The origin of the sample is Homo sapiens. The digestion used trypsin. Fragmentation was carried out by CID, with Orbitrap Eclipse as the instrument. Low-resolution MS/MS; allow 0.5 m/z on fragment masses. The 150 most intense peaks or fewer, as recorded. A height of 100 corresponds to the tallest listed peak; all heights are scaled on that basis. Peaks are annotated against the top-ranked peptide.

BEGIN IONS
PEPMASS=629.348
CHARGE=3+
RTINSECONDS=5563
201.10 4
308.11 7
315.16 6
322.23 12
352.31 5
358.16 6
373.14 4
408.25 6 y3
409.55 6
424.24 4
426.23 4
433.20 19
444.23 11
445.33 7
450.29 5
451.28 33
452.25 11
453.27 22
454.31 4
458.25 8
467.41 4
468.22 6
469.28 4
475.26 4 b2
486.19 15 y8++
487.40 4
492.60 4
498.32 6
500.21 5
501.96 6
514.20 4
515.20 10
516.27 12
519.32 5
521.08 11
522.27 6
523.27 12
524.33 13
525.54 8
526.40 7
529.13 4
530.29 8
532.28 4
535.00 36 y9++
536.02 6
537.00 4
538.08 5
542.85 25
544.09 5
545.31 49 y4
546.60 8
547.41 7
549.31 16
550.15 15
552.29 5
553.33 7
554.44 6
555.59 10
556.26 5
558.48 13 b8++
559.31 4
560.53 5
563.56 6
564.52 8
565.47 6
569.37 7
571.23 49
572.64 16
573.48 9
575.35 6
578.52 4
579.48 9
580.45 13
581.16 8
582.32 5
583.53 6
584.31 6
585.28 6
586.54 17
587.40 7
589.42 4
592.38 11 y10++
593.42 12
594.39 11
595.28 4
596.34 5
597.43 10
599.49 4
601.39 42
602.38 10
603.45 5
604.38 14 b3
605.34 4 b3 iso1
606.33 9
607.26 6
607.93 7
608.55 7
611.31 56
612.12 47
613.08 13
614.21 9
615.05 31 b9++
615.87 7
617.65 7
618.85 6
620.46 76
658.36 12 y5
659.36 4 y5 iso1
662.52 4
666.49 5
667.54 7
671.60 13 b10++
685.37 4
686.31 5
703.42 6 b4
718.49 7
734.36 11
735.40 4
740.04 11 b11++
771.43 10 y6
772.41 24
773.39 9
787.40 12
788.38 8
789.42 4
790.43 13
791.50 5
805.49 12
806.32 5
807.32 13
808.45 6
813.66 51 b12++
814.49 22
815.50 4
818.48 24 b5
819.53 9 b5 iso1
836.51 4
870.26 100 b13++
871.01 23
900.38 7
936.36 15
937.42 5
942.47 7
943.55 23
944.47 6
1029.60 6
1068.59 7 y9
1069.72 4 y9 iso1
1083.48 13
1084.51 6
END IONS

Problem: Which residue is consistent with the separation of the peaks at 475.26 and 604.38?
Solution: Observed difference: 129.12. Matching residue: glutamate (E). Residue mass: 129.04.

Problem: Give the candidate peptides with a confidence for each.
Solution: (+304.21)-AVEVDPSLLLHM(+15.99)LE (very high, 99%)

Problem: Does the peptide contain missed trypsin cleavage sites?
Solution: None present.

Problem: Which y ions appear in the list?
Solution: y3, y4, y5, y6, y8, y9 and y10.